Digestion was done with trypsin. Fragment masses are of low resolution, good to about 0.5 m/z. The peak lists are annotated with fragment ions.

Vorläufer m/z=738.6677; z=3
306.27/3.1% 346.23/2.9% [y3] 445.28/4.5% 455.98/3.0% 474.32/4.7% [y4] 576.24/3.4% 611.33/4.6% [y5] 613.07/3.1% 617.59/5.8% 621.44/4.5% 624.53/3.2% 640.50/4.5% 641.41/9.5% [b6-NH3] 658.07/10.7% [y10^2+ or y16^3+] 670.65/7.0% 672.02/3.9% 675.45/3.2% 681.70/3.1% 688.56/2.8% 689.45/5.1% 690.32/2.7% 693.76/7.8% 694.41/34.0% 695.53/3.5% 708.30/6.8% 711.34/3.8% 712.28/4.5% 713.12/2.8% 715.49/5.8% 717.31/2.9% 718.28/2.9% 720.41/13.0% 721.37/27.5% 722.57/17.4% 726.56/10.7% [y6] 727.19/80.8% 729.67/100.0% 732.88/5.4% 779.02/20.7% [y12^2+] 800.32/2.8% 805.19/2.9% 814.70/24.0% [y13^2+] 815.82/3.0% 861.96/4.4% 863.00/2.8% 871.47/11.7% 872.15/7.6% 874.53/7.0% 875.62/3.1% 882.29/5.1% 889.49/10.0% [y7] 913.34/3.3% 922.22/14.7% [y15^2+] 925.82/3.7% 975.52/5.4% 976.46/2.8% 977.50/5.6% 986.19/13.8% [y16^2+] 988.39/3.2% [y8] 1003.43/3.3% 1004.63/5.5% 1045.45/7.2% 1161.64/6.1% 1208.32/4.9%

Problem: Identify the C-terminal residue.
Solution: Residue: arginine (R).

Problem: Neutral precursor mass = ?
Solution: Neutral mass: 2212.981 Da; formula: (m/z − 1.00728) × 3.

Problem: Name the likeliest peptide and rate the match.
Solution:
#1 QDQTNAIEYYVYDHQGNR (confidence 99%)

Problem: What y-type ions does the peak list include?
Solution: y3, y4, y5, y6, y7, y8, y12, y13, y15 and y16.

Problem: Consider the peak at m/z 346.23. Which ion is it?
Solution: m/z 346.23 is y3: the last 3 residues (GNR), charge 1+.

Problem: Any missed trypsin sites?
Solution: Missed sites: 0.